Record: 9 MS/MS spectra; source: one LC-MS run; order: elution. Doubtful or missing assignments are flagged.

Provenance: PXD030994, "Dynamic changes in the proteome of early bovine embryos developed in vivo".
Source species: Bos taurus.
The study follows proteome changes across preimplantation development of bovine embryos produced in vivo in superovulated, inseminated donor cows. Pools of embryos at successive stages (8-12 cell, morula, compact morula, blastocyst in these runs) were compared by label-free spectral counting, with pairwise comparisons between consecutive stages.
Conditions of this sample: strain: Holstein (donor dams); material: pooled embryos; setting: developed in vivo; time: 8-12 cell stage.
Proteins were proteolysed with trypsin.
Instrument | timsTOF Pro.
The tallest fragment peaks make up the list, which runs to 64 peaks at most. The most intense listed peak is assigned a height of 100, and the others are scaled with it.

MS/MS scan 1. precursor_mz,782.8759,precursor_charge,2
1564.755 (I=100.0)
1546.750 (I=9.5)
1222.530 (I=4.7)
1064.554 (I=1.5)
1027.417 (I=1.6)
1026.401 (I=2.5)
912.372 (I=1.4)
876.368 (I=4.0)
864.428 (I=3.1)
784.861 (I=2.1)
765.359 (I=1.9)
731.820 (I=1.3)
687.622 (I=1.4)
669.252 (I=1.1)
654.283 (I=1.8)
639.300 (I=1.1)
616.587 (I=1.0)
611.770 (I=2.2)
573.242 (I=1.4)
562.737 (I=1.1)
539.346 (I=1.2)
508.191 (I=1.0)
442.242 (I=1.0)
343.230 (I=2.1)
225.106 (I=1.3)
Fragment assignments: 343.230 -> y3 +PVK | 539.346 -> y5 +PV | 654.283 -> b6 | 912.372 -> b8 +EE | 1026.401 -> b9 +N | 1222.530 -> b11 +PV | 611.770 -> b11^2 | 1564.755 -> precursor
Possible identities: {"HSDVNTEENPVPVK": "90%"}
Molecular formula: C66H105N19O25
Monoisotopic mass: 1563.7529 Da
Cleavages seen: 4 of 13
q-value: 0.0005
Observed mass: 1563.737 Da

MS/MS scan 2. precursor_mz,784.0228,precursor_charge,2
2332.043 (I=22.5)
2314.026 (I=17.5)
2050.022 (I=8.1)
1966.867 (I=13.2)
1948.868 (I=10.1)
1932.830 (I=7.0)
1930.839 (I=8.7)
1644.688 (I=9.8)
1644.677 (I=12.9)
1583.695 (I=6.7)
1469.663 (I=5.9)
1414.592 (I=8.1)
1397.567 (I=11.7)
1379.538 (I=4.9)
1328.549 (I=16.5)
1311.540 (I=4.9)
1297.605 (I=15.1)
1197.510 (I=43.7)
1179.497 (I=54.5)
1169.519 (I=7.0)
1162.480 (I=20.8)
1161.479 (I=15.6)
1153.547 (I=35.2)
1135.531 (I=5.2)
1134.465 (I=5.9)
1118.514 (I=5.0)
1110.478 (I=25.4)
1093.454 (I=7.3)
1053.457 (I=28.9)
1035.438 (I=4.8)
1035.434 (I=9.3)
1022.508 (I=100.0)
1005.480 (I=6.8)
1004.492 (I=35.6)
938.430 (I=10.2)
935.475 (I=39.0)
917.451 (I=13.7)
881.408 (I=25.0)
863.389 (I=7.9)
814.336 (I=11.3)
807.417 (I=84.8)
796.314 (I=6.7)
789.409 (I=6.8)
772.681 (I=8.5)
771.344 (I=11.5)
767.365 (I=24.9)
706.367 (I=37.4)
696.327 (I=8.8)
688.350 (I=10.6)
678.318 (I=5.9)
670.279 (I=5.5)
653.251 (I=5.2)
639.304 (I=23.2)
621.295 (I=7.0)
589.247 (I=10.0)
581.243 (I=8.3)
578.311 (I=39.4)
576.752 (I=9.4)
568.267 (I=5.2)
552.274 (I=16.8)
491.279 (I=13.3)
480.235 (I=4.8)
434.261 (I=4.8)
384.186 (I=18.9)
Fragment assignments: none made
Possible identities: unknown
Observed mass: 1566.031 Da

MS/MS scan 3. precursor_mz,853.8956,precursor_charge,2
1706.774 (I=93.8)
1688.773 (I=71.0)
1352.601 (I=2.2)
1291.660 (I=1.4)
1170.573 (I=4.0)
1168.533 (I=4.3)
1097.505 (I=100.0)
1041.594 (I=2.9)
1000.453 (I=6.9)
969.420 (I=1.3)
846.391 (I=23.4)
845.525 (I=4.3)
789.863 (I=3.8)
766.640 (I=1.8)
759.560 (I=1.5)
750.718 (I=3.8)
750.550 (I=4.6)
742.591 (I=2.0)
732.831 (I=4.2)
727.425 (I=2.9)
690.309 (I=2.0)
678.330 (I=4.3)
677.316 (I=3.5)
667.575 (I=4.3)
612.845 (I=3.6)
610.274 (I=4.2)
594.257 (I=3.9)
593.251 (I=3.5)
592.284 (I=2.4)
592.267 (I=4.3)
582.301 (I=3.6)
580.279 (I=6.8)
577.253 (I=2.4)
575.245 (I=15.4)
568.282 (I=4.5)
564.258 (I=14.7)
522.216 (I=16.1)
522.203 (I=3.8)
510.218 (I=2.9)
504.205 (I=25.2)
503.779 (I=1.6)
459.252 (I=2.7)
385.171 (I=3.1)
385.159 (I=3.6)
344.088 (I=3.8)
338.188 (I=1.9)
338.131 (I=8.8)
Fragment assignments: 459.252 -> y5 | 1000.453 -> y10 | 1097.505 -> y11 +P | 1168.533 -> y12 +A | 1352.601 -> y14 +PS | 789.863 -> y16^2 +PE | 610.274 -> b6 | 732.831 -> y15-NH3^2 | 338.131 -> b3-NH3 | 522.216 -> b5-NH3 | 592.267 -> b6-H2O | 593.251 -> b6-NH3 | 690.309 -> b7-NH3 | 1706.774 -> precursor | 385.171 -> int. EPSA | 510.218 -> int. PPEGE
Possible identities: {"QPEPSAPPEGEEASGPK": "90%"}
Molecular formula: C72H111N19O29
Monoisotopic mass: 1705.7795 Da
Cleavages seen: 6 of 16
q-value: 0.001
Observed mass: 1705.777 Da

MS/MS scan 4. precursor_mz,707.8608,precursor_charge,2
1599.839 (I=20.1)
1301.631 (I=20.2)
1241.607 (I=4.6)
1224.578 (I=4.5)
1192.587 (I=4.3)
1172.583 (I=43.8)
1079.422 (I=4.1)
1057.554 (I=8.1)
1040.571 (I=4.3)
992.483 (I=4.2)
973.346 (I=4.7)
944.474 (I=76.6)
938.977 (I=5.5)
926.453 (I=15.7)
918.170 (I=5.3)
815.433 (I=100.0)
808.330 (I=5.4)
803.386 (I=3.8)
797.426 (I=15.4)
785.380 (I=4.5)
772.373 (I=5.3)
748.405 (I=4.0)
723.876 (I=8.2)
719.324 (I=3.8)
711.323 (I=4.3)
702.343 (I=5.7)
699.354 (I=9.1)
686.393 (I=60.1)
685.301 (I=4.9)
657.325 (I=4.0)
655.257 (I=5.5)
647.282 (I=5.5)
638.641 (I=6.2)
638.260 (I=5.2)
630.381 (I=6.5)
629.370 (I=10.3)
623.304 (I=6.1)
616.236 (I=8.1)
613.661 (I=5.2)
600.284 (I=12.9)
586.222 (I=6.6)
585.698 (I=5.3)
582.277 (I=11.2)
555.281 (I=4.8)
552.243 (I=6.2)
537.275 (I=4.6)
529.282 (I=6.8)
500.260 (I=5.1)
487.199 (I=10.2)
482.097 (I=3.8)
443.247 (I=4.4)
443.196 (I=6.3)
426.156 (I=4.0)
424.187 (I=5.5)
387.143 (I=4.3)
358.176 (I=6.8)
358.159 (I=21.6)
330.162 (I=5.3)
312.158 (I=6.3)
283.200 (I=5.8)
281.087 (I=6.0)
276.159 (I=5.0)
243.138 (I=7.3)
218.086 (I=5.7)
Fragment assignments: 629.370 -> y5 | 686.393 -> y6 +G | 815.433 -> y7 +E | 944.474 -> y8 +E | 1057.554 -> y9 +L | 529.282 -> y9^2 | 1172.583 -> y10 +D | 1301.631 -> y11 +E | 358.159 -> b3 +IED | 600.284 -> b5 +LE | 797.426 -> y7-H2O | 582.277 -> b5-H2O | 711.323 -> b6-H2O | 330.162 -> a3 | 487.199 -> int. EDLE
Possible identities: {"IEDLEEGQQVVR": "99%"}
Molecular formula: C59H99N17O23
Monoisotopic mass: 1413.7100 Da
Cleavages seen: 7 of 11
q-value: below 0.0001
Observed mass: 1413.707 Da

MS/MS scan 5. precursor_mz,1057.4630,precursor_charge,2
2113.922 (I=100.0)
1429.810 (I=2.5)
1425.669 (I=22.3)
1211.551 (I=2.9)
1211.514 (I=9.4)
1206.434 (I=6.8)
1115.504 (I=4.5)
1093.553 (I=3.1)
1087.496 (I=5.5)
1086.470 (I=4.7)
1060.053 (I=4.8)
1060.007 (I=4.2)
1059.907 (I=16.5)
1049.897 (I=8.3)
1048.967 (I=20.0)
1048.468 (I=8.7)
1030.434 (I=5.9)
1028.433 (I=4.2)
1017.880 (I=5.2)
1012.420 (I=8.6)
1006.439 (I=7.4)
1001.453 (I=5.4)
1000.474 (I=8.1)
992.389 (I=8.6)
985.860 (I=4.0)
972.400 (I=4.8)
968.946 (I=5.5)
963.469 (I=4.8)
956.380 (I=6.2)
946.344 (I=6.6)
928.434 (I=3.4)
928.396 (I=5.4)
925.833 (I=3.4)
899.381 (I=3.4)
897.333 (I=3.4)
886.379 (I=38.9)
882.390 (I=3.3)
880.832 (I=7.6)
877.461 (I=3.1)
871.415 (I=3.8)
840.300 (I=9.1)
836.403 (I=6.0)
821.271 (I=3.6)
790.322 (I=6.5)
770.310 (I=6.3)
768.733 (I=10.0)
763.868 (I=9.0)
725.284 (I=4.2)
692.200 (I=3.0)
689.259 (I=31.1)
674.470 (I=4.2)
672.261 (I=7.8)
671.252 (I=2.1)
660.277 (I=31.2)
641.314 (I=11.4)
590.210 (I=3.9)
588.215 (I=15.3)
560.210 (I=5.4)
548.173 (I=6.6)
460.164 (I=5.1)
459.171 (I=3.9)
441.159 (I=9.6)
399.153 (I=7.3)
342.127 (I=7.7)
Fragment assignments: 660.277 -> y6 | 886.379 -> y8 +PE | 1425.669 -> y13 | 763.868 -> y14^2 +T | 928.434 -> y17^2 +EAE | 459.171 -> b4 | 588.215 -> b5 +E | 689.259 -> b6 +T | 1028.433 -> b9 +PIE | 441.159 -> b4-H2O | 671.252 -> b6-H2O | 1048.468 -> precursor-H2O^2 | 1048.967 -> precursor-NH3^2 | 2113.922 -> precursor | 399.153 -> int. PEGD
Possible identities: {"EEEAETPIESLPEPEGDDK": "90%"}
Molecular formula: C88H136N20O40
Monoisotopic mass: 2112.9223 Da
Cleavages seen: 7 of 18
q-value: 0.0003
Observed mass: 2112.911 Da

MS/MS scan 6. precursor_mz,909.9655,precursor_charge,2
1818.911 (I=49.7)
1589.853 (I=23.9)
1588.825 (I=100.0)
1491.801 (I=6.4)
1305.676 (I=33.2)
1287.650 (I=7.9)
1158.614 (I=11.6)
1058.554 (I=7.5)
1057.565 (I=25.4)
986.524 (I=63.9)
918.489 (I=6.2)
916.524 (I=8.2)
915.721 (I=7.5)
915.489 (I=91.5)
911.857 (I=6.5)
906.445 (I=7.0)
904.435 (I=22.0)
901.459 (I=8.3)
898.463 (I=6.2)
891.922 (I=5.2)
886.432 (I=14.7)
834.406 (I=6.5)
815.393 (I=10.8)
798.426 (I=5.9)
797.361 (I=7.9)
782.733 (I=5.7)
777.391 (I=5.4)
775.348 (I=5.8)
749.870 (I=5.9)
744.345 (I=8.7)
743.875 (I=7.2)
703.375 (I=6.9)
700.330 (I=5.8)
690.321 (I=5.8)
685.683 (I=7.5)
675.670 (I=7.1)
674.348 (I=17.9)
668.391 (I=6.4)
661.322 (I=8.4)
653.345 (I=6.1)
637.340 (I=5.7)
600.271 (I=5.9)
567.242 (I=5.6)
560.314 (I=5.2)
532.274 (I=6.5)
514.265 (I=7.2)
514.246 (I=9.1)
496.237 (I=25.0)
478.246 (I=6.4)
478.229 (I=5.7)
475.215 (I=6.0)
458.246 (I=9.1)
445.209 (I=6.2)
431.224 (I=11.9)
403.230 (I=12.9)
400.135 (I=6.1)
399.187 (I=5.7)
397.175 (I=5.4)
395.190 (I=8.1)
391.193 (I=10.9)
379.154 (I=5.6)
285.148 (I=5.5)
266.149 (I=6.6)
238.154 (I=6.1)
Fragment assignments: 915.489 -> y8 | 458.246 -> y8^2 | 986.524 -> y9 +A | 1057.565 -> y10 +A | 1158.614 -> y11 +T | 1305.676 -> y12 +F | 653.345 -> y12^2 | 1491.801 -> y14 +SV | 1588.825 -> y15 +P | 514.246 -> b5 | 661.322 -> b6 +F | 904.435 -> b9 +TAA | 898.463 -> y8-NH3 | 1287.650 -> y12-H2O | 397.175 -> b4-H2O | 496.237 -> b5-H2O | 744.345 -> b7-H2O | 815.393 -> b8-H2O | 886.432 -> b9-H2O | 901.459 -> precursor-NH3^2 | 1818.911 -> precursor | 532.274 -> int. PSVFT
Possible identities: {"TEPSVFTAAPSNSELIR": "90%"}
Molecular formula: C79H127N21O28
Monoisotopic mass: 1817.9159 Da
Cleavages seen: 7 of 16
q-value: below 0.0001
Observed mass: 1817.916 Da

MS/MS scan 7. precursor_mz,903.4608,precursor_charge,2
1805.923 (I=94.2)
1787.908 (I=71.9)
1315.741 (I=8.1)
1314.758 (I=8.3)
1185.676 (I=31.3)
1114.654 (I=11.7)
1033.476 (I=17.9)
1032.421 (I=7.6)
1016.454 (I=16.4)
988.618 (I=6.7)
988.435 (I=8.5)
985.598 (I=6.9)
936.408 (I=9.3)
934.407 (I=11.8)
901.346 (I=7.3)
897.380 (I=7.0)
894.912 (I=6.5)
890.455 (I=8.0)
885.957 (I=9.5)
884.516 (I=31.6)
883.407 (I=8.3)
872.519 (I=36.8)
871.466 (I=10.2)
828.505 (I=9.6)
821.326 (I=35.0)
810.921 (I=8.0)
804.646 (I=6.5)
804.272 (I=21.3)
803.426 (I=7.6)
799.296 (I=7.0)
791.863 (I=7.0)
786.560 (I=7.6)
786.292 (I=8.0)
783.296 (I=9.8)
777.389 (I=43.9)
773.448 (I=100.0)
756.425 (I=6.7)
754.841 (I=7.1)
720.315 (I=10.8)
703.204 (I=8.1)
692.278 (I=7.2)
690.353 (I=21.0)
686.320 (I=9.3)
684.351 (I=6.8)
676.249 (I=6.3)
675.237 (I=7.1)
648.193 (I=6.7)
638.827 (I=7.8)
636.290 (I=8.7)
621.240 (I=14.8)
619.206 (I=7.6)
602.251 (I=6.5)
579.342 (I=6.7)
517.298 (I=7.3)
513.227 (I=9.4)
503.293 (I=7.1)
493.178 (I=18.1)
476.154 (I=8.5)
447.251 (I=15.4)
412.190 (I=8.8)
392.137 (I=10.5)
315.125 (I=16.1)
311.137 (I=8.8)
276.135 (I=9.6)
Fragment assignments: 773.448 -> y7 | 872.519 -> y8 +V | 985.598 -> y9 +I | 1114.654 -> y10 +E | 1185.676 -> y11 +A | 810.921 -> y14^2 +C(cam)FQ | 493.178 -> b4 | 621.240 -> b5 +Q | 692.278 -> b6 +A | 821.326 -> b7 +E | 934.407 -> b8 +I | 1033.476 -> b9 +V | 756.425 -> y7-NH3 | 476.154 -> b4-NH3 | 1016.454 -> b9-NH3 | 1805.923 -> precursor
Possible identities: {"QGC(cam)FQAEIVPVTTTVR": "90%"}
Molecular formula: C78H128N22O25S
Monoisotopic mass: 1804.9142 Da
Cleavages seen: 7 of 15
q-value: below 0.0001
Observed mass: 1804.907 Da

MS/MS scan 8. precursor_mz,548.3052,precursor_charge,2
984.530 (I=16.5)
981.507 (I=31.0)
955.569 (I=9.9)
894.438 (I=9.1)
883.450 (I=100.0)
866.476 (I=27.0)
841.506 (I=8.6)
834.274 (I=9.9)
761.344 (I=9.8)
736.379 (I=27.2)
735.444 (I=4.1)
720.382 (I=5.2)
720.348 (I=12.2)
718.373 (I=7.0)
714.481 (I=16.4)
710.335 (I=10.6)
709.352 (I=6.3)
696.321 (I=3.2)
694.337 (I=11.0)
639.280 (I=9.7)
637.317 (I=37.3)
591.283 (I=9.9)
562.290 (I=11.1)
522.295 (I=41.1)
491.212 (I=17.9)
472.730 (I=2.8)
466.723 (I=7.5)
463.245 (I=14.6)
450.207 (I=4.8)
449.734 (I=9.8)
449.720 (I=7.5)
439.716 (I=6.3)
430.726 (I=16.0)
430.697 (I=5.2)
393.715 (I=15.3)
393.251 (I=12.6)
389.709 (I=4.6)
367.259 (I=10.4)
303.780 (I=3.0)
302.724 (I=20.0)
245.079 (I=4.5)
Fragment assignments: 393.251 -> y3 +VFK | 522.295 -> y4 +E | 637.317 -> y5 +D | 736.379 -> y6 +V | 883.450 -> y7 +F | 718.373 -> y6-H2O | 491.212 -> int. FVDE
Possible identities: {"IVFVDEVFK": "99%"}
Molecular formula: C54H82N10O14
Monoisotopic mass: 1094.6012 Da
Cleavages seen: 5 of 8
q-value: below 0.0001
Observed mass: 1094.596 Da

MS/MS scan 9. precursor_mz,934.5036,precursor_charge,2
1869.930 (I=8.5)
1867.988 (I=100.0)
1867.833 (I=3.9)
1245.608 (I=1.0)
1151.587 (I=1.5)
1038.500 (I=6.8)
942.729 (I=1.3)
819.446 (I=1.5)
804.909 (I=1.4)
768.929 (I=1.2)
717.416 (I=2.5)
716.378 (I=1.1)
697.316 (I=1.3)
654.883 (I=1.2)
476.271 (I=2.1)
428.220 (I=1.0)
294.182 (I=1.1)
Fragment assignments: 476.271 -> y4 | 717.416 -> y6 +LQ | 654.883 -> y11^2 | 768.929 -> y13^2 +ID | 819.446 -> y14^2 +T | 697.316 -> b6 | 1038.500 -> b9 +DLL | 1151.587 -> b10 +L | 1867.988 -> precursor
Possible identities: {"TETIDHDLLLLQLSEK": "90%"}
Molecular formula: C82H138N20O29
Monoisotopic mass: 1866.9939 Da
Cleavages seen: 7 of 15
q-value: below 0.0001
Observed mass: 1866.993 Da